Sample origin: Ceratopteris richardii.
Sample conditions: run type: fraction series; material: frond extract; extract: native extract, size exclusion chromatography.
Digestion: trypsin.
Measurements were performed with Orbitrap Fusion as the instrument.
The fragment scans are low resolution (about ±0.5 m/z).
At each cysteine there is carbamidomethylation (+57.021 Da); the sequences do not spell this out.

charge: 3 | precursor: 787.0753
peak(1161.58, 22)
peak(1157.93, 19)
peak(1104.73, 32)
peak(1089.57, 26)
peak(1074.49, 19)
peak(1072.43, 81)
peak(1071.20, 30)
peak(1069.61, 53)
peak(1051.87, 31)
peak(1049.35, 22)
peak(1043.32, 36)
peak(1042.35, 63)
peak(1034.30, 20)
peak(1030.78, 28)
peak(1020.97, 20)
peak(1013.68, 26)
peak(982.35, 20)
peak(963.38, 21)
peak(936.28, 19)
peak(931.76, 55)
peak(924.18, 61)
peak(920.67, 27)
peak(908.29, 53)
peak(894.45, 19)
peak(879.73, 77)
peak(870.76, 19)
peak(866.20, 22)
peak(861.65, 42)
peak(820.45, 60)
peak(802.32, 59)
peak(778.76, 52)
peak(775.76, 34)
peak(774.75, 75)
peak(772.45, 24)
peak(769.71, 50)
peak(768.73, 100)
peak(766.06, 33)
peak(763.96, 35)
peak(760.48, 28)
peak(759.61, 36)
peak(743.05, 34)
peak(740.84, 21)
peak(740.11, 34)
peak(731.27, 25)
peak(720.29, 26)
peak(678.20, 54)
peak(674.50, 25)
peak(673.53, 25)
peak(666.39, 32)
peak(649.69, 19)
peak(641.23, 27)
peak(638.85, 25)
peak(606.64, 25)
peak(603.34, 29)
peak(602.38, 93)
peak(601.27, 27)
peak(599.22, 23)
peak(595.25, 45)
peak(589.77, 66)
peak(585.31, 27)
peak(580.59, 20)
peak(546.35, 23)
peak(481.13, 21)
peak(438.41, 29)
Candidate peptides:
1) LKPWDMAAGVLM(+15.99)VEEAGGIVTR (80%)
2) LKPWDM(+15.99)AAGVLMVEEAGGIVTR (20%)
Same sequence; the site is what is uncertain.
Annotated peaks (best match):
peak(1161.58, 22) ?
peak(1157.93, 19) ?
peak(1104.73, 32) ?
peak(1089.57, 26) ?
peak(1074.49, 19) ?
peak(1072.43, 81) ?
peak(1071.20, 30) ?
peak(1069.61, 53) b10
peak(1051.87, 31) ?
peak(1049.35, 22) ?
peak(1043.32, 36) ?
peak(1042.35, 63) ?
peak(1034.30, 20) ?
peak(1030.78, 28) y10
peak(1020.97, 20) ?
peak(1013.68, 26) ?
peak(982.35, 20) ?
peak(963.38, 21) ?
peak(936.28, 19) ?
peak(931.76, 55) y9
peak(924.18, 61) ?
peak(920.67, 27) ?
peak(908.29, 53) b17^2+
peak(894.45, 19) ?
peak(879.73, 77) b16^2+
peak(870.76, 19) ?
peak(866.20, 22) ?
peak(861.65, 42) ?
peak(820.45, 60) ?
peak(802.32, 59) y8
peak(778.76, 52) ?
peak(775.76, 34) ?
peak(774.75, 75) ?
peak(772.45, 24) ?
peak(769.71, 50) ?
peak(768.73, 100) ?
peak(766.06, 33) ?
peak(763.96, 35) ?
peak(760.48, 28) ?
peak(759.61, 36) y15^2+
peak(743.05, 34) ?
peak(740.84, 21) ?
peak(740.11, 34) ?
peak(731.27, 25) ?
peak(720.29, 26) ?
peak(678.20, 54) ?
peak(674.50, 25) ?
peak(673.53, 25) y7
peak(666.39, 32) ?
peak(649.69, 19) ?
peak(641.23, 27) ?
peak(638.85, 25) ?
peak(606.64, 25) ?
peak(603.34, 29) y6 13C
peak(602.38, 93) y6
peak(601.27, 27) ?
peak(599.22, 23) ?
peak(595.25, 45) ?
peak(589.77, 66) y11^2+
peak(585.31, 27) y6-NH3
peak(580.59, 20) ?
peak(546.35, 23) ?
peak(481.13, 21) ?
peak(438.41, 29) ?